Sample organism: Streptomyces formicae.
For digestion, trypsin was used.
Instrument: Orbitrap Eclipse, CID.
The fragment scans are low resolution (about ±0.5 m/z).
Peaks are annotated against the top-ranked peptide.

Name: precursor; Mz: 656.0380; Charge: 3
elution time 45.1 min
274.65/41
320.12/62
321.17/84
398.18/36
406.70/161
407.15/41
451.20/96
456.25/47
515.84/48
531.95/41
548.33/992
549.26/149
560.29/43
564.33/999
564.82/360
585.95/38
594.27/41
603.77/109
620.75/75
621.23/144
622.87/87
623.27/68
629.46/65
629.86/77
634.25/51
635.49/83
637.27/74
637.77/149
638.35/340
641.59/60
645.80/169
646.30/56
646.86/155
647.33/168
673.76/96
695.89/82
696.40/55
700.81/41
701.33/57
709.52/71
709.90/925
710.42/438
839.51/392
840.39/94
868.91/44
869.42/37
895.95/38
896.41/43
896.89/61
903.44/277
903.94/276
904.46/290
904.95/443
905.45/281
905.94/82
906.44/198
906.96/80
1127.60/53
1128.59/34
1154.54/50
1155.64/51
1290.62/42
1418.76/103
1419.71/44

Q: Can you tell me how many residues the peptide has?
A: It has 11 residues.

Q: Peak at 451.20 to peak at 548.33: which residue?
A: The gap amounts to 97.13; the matching residue is proline (P) at residue mass 97.05.

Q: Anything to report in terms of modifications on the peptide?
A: Yes. Modification(s): a TMTpro tag on the N-terminus and a TMTpro tag on K11.

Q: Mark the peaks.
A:
- y2++, 274.65
- b4++, 406.70
- y1, 451.20
- b5++, 456.25
- y2, 548.33
- y2 isotope, 549.26
- b2, 560.29
- b7++, 564.33
- y8++, 635.49
- b8++, 645.80
- b9-H2O++, 700.81
- b9++, 709.90
- y4, 839.51
- y4 isotope, 840.39
- b7, 1127.60
- b7 isotope, 1128.59
- y7, 1154.54
- b8, 1290.62
- b9, 1418.76
- b9 isotope, 1419.71

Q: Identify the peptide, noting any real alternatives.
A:
- [TMTpro]-VRHDVTDYQPK[TMTpro], 0.99

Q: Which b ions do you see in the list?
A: b2, b4, b5, b7, b8 and b9.

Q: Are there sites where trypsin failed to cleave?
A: 1 missed: after R2.

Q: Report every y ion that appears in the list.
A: y1, y2, y4, y7 and y8.